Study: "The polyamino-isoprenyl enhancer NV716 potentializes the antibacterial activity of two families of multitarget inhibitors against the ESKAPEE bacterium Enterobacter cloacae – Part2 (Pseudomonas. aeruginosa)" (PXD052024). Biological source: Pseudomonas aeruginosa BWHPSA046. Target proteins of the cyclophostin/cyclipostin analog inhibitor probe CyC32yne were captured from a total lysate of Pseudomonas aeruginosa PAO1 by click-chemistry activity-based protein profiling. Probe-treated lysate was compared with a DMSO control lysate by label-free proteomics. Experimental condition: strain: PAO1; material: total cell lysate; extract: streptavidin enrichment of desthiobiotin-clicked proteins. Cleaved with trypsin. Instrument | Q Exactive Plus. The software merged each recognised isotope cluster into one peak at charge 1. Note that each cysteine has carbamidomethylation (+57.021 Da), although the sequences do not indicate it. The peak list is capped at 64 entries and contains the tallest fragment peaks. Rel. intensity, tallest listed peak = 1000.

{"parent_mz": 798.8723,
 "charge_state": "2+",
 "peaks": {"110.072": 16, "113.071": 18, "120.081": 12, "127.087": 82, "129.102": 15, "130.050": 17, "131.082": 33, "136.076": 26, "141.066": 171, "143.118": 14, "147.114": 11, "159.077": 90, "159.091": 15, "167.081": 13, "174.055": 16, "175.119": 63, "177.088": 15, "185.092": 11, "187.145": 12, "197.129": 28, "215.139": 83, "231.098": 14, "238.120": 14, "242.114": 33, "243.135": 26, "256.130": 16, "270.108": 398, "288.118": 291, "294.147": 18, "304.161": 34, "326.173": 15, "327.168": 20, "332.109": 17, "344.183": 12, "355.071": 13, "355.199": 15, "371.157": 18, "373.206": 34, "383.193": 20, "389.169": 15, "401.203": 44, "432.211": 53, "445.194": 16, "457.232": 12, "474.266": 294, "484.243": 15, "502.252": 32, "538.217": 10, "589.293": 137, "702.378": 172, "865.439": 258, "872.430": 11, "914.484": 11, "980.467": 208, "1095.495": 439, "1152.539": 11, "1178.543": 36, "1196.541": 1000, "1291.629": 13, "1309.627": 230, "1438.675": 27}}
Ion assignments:
1196.54	y10
1095.50	y9
270.11	b3-H2O
474.27	y4
288.12	b3
865.44	y7
1309.63	y11
980.47	y8
702.38	y6
141.07	b2-H2O
589.29	y5
159.08	b2
215.14	int(IT)
175.12	y1
401.20	b4
304.16	y2
373.21	a4
131.08	a2
502.25	b5
197.13	int(IT-H2O)
1438.68	y12
243.14	int(EI)
136.08	imm. Y
383.19	b4-H2O
332.11	int(TDD)
445.19	int(ITDD)
484.24	b5-H2O
326.17	int(TEI-H2O)
231.10	int(TE)
344.18	int(TEI)
187.15	int(IT-CO)
Match: GTEITDDYLDGLER (almost certain)
Theoretical neutral mass: 1595.7315 Da; Precursor error: -0.9 ppm; Intensity explained: 88%; Source protein: DNA-directed RNA polymerase subunit beta (rpoB, Q51561); Position in protein: 998-1011; Residues the ladder does not order: G1-T2, G11-L12